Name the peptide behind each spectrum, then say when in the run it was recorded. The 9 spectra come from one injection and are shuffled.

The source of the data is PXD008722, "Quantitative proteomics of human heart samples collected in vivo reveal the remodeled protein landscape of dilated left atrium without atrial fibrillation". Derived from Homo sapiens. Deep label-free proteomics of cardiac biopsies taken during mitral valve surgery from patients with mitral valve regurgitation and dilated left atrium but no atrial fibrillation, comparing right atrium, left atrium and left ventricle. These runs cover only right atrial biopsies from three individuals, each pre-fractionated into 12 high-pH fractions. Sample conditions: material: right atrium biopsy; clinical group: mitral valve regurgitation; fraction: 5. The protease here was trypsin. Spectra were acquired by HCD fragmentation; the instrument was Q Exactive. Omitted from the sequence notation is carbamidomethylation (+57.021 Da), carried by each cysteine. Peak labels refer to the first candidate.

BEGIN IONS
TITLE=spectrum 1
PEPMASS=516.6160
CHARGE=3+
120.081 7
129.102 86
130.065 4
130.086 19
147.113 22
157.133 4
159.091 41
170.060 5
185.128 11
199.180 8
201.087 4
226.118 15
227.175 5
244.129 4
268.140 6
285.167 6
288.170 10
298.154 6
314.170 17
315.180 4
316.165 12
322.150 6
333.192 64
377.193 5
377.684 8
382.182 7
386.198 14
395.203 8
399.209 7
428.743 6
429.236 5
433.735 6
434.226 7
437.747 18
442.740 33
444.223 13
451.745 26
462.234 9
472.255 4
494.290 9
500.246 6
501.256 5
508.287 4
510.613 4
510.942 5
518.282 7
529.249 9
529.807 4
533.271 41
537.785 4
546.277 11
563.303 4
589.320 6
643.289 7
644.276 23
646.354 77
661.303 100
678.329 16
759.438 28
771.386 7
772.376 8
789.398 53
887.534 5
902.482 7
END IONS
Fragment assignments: y1 (147.113), y2 (333.192), y3 (462.234), y4 (533.271), y5 (646.354), y6 (759.438), y7 (887.534), b2 (285.167), b3 (399.209), b4 (546.277), b5 (661.303), b6 (789.398), b6²⁺ (395.203), b7 (902.482), b7²⁺ (451.745), b8²⁺ (508.287), y1-H2O (129.102), y1-NH3 (130.086), y2-H2O (315.180), y2-NH3 (316.165), y3-H2O (444.223), b2-NH3 (268.140), b3-NH3 (382.182), b4-NH3 (529.249), b5-H2O (643.289), b5-NH3 (644.276), b5-H2O²⁺ (322.150), b6-H2O (771.386), b6-NH3 (772.376), b6-H2O²⁺ (386.198), b7-H2O²⁺ (442.740), a4 (518.282), parent-H2O³⁺ (510.613), parent-NH3³⁺ (510.942), int. LA-CO (157.133), int. LA (185.128), int. IL-CO (199.180), int. AE (201.087), int. IL (227.175), int. DK (244.129), int. LAE (314.170), int. LAEW (500.246), immonium F (120.081), immonium W (159.091)
Possible peptides:
  QRNFDKILAEWK, 99%
Retention time: 37.0 min

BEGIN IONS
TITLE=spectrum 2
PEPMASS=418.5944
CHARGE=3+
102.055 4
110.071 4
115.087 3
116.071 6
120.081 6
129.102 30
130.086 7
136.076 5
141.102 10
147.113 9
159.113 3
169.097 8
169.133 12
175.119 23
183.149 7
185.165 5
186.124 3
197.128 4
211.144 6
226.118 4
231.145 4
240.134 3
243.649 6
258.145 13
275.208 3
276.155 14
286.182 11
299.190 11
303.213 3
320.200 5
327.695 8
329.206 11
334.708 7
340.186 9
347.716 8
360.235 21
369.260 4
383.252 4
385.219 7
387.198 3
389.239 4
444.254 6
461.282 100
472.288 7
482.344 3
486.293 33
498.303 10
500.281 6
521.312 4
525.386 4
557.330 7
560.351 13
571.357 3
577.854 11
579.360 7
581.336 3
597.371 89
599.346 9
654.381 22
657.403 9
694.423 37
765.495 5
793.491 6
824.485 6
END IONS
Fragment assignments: y1 (175.119), y2 (303.213), y3 (360.235), y4 (461.282), y4²⁺ (231.145), y5 (560.351), y6 (657.403), y6²⁺ (329.206), y9²⁺ (521.312), y10²⁺ (577.854), b3 (369.260), b4 (482.344), b5 (597.371), b5²⁺ (299.190), b6 (694.423), b6²⁺ (347.716), b7 (793.491), y4-NH3 (444.254), y6-H2O²⁺ (320.200), b5-H2O (579.360), a2 (185.165), a7 (765.495), int. PV-CO (169.133), int. GK (186.124), int. PV (197.128), int. VTG-H2O (240.134), int. VTG (258.145), int. RLD (385.219), int. IRLD (498.303)
Possible peptides:
  VIRLDPVTGKR, 99%
Likely also present: VSNKGLPAPIEK (3+, m/z 418.25): y1 (147.113), y2 (276.155), y3 (389.239), y4 (486.293), y5 (557.330), b6 (599.346), y6 (654.381), y8 (824.485)
Retention time: 20.2 min

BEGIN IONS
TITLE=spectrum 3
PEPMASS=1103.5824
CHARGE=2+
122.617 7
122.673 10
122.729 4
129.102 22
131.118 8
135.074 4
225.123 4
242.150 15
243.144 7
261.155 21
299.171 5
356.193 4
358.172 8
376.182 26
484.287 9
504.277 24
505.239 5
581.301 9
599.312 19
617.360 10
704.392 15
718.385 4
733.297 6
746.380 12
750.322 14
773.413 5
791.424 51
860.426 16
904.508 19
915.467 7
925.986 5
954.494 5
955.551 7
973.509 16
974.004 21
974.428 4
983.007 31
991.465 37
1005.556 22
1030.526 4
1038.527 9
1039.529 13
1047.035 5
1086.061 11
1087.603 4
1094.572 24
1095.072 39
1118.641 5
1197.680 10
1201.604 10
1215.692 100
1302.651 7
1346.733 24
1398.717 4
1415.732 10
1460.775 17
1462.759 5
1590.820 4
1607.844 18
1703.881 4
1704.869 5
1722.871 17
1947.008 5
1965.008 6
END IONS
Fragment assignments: y3 (261.155), y4 (376.182), y5 (504.277), y6 (617.360), y7 (704.392), y8 (791.424), y9 (904.508), y10 (1005.556), y11 (1118.641), y12 (1215.692), y13 (1346.733), y14 (1460.775), y15 (1607.844), y16 (1722.871), y17²⁺ (925.986), y18²⁺ (954.494), y19 (1965.008), y19²⁺ (983.007), y20²⁺ (1047.035), b2 (242.150), b3 (299.171), b4 (356.193), b5 (484.287), b6 (599.312), b7 (746.380), b8 (860.426), b9 (991.465), b11 (1201.604), b12 (1302.651), b13 (1415.732), b18²⁺ (973.509), b20²⁺ (1030.526), y1-H2O (129.102), y3-H2O (243.144), y4-H2O (358.172), y8-H2O (773.413), y12-H2O (1197.680), y15-NH3 (1590.820), y16-H2O (1704.869), y19-H2O (1947.008), y19-H2O²⁺ (974.004), y20-NH3²⁺ (1038.527), b2-NH3 (225.123), b6-H2O (581.301), b13-NH3 (1398.717), a7 (718.385), parent-H2O²⁺ (1094.572), parent-NH3²⁺ (1095.072), int. KDFN (505.239)
Possible peptides:
  LQGGKDFNMPLTISSLKDGGK, 99%
Retention time: 42.4 min

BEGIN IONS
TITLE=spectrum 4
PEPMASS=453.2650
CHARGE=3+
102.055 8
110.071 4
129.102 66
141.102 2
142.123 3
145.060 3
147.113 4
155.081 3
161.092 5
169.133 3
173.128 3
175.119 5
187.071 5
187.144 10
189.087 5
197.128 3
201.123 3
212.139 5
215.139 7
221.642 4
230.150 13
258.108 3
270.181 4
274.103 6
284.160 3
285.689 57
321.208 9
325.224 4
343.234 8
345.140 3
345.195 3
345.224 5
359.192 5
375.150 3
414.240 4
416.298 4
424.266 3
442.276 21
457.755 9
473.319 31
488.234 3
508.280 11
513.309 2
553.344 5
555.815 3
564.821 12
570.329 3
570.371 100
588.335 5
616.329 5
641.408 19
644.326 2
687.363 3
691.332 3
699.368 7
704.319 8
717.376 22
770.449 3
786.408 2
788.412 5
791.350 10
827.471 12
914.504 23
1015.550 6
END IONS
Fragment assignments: y1 (147.113), y3 (416.298), y4 (473.319), y5 (570.371), y5²⁺ (285.689), y6 (641.408), y6²⁺ (321.208), y7 (770.449), y8 (827.471), y8²⁺ (414.240), y9 (914.504), y9²⁺ (457.755), y10 (1015.550), y10²⁺ (508.280), y11²⁺ (564.821), b2 (230.150), b3 (343.234), b6 (588.335), b7 (717.376), b7²⁺ (359.192), b8 (788.412), y1-H2O (129.102), y5-NH3 (553.344), y11-H2O²⁺ (555.815), b2-H2O (212.139), b3-H2O (325.224), b6-H2O (570.329), b7-H2O (699.368), int. SG (145.060), int. PG (155.081), int. TS-CO (161.092), int. GE (187.071), int. LT-CO (187.144), int. TS (189.087), int. LT-H2O (197.128), int. LT (215.139), int. GEA (258.108), int. SGE (274.103), int. SGEA (345.140), int. TSGE (375.150), int. PGIR (424.266), immonium E (102.055)
Possible peptides:
  TKLTSGEAPGIRK, 99%
Retention time: 12.6 min

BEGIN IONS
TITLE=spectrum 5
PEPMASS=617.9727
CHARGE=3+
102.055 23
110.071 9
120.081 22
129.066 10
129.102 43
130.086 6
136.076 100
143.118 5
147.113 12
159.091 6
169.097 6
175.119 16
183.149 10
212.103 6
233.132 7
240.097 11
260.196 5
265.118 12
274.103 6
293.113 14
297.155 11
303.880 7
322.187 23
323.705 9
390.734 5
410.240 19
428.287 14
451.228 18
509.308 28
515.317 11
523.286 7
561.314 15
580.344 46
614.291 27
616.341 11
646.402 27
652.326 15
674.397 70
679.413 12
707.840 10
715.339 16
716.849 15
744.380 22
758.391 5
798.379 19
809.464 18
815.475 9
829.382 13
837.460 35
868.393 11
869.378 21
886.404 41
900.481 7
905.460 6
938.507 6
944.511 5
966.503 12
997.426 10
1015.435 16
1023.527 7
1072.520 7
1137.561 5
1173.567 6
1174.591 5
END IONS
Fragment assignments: y1 (175.119), y2 (322.187), y3 (451.228), y4 (614.291), y5 (715.339), y6 (829.382), y7 (886.404), b5 (561.314), b6 (674.397), b7 (837.460), b8 (966.503), b9 (1023.527), b10 (1137.561), y7-H2O (868.393), y7-NH3 (869.378), a6 (646.402), a7 (809.464), a8 (938.507), int. TY (265.118), int. YE (293.113), immonium E (102.055), immonium F (120.081), immonium Y (136.076)
Possible peptides:
  FRVTGLYEGNTYEFR, 99%
Retention time: 43.0 min

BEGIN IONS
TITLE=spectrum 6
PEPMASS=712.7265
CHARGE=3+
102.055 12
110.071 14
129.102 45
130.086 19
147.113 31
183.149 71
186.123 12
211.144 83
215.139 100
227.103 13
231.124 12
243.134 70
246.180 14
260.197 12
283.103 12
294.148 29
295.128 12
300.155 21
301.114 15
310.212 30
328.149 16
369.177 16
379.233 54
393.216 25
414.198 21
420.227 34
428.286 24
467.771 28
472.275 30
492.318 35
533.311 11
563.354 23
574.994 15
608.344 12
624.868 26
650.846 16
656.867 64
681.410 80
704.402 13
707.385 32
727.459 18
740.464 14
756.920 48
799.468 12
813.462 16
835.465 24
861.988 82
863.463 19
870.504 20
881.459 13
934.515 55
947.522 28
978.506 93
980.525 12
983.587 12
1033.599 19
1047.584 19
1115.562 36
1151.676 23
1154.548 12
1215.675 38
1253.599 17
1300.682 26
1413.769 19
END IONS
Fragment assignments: y1 (147.113), y2 (260.197), y3 (420.227), y4 (533.311), y7 (881.459), y8 (978.506), y9 (1115.562), y11 (1300.682), y11²⁺ (650.846), y12 (1413.769), y12²⁺ (707.385), y13²⁺ (756.920), y14²⁺ (813.462), y15²⁺ (861.988), y17²⁺ (947.522), b2 (243.134), b3 (300.155), b4 (414.198), y1-H2O (129.102), y1-NH3 (130.086), a2 (215.139), int. EGN-H2O (283.103), int. EGN (301.114), int. PIV (310.212), immonium E (102.055), immonium H (110.071)
Possible peptides:
  LEGNPIVLGKHPNSFICLK, 99%
Retention time: 43.0 min

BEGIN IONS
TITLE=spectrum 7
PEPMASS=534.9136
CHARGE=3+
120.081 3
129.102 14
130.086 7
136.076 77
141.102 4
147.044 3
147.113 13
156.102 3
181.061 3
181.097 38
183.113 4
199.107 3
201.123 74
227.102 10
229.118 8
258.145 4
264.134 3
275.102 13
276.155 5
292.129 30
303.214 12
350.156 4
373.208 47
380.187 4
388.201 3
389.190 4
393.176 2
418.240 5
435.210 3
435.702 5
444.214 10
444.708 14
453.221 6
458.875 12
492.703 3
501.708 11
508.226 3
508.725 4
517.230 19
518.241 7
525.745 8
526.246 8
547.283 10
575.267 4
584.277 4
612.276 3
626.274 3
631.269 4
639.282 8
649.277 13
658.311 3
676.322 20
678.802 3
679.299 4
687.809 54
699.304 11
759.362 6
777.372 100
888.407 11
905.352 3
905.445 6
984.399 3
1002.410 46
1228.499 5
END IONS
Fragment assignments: y1 (147.113), y2 (276.155), y3 (373.208), y5 (575.267), y11²⁺ (639.282), y12²⁺ (687.809), y12³⁺ (458.875), b2 (229.118), y1-H2O (129.102), y1-NH3 (130.086), y2-H2O (258.145), y12-H2O²⁺ (678.802), y12-NH3²⁺ (679.299), a2 (201.123), int. PNRTD (584.277), int. PNRTDD (699.304)
Possible peptides:
  DLPNRTDDTSDPEK, 99%
Retention time: 14.5 min

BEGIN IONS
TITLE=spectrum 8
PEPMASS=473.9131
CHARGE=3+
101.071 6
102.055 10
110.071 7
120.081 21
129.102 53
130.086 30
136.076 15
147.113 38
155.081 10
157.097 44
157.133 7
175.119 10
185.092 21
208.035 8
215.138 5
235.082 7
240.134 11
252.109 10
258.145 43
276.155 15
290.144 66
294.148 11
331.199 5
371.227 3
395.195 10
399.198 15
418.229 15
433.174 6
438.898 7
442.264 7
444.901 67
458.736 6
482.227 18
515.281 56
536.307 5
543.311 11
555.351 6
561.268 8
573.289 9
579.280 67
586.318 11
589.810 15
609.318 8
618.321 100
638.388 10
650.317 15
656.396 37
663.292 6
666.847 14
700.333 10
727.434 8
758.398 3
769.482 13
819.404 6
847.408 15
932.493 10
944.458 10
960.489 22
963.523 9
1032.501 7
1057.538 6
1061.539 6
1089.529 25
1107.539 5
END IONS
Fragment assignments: y1 (147.113), y2 (276.155), y4 (536.307), y8 (963.523), y10²⁺ (589.810), y11²⁺ (618.321), y12²⁺ (666.847), y12³⁺ (444.901), b2 (185.092), y1-H2O (129.102), y1-NH3 (130.086), y2-H2O (258.145), y3-H2O (371.227), y11-H2O²⁺ (609.318), a2 (157.097), immonium Q (101.071), immonium E (102.055), immonium F (120.081)
Possible peptides:
  SPGSQGVRDFIEK, 99%
Retention time: 25.3 min

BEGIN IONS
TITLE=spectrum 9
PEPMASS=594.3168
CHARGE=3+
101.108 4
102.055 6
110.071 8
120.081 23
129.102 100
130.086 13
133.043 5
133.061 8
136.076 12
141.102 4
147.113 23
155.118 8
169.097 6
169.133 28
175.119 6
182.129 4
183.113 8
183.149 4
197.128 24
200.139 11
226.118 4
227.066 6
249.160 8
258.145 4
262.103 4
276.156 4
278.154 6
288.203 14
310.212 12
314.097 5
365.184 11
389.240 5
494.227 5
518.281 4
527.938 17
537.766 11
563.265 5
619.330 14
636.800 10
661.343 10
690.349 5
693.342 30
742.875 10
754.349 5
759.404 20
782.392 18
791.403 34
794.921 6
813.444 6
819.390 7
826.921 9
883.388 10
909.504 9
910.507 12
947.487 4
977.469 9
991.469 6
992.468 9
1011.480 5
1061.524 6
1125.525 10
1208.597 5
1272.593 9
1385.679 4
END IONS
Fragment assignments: y1 (147.113), y2 (278.154), y3 (365.184), y4 (494.227), y6 (754.349), y7 (883.388), y8 (1011.480), y9 (1125.525), y9²⁺ (563.265), y10 (1272.593), y10²⁺ (636.800), y11 (1385.679), y11²⁺ (693.342), y12²⁺ (742.875), y13²⁺ (791.403), y13³⁺ (527.938), y14²⁺ (826.921), b2 (200.139), y1-H2O (129.102), y1-NH3 (130.086), y6-CH4SO (690.349), y7-CH4SO (819.390), y8-CH4SO (947.487), y9-CH4SO (1061.524), y10-CH4SO (1208.597), y11-CH4SO²⁺ (661.343), y13-CH4SO²⁺ (759.404), y13-H2O²⁺ (782.392), y14-CH4SO²⁺ (794.921), b2-H2O (182.129), b2-NH3 (183.113), a1 (101.108), int. PVL (310.212), immonium E (102.055), immonium F (120.081)
Possible peptides:
  KAPVLFNKEM[+15.9949]IESMK, 99%
Retention time: 31.2 min